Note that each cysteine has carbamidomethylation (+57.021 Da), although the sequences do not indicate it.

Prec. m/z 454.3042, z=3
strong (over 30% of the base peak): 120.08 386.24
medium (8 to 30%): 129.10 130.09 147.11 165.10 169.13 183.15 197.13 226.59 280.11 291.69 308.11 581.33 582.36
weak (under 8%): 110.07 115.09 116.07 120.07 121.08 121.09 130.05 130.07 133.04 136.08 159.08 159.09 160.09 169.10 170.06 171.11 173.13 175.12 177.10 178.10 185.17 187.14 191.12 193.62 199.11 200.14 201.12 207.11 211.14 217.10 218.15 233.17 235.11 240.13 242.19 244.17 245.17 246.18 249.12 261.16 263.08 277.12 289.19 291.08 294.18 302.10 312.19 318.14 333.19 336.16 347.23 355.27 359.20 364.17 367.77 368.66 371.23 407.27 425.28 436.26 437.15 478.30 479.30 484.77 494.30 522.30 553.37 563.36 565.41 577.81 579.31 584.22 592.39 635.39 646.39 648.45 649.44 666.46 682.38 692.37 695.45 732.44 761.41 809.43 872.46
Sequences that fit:
1. LKLPLTLPVPAAK, probability 0.99
Modified residues: none
Elemental formula: C66H117N15O15
Intensity explained: 32%
Precursor neutral mass: 1359.891 Da
Stretches of unproven order: L1-K2, P4-L5, P8-V9
Fragment annotation:
* 147.11 = y(1)
* 218.15 = y(2)
* 289.19 = y(3)
* 386.24 = y(4)
* 193.62 = y(4)^2+
* 582.36 = y(6)
* 291.69 = y(6)^2+
* 695.45 = y(7)
* 242.19 = b(2)
* 355.27 = b(3)
* 565.41 = b(5)
* 666.46 = b(6)
* 129.10 = y(1)-18
* 130.09 = y(1)-17
* 200.14 = y(2)-18
* 201.12 = y(2)-17
* 169.13 = b(3)-18^2+
* 648.45 = b(6)-18
* 240.13 = internal PAA
* 294.18 = internal PVP
* 312.19 = internal PLT
* 407.27 = internal LPVP
* 436.26 = internal PVPAA
Likely interfering peptide: FCFEPTSFTVK (3+), giving y(2) 246.18, b(2) 308.11, y(3) 347.23, y(4) 494.30, y(5) 581.33, b(4) 584.22, y(6) 682.38

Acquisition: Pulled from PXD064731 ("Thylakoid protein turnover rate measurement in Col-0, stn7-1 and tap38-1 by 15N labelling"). The sample analysed here came from Arabidopsis thaliana. Recorded for this sample: strain: Col-0; genotype: wild type; treatment: 15N metabolic labelling. Enzyme used for proteolysis: trypsin. Note that the data were acquired on Orbitrap Exploris 240 with HCD fragmentation.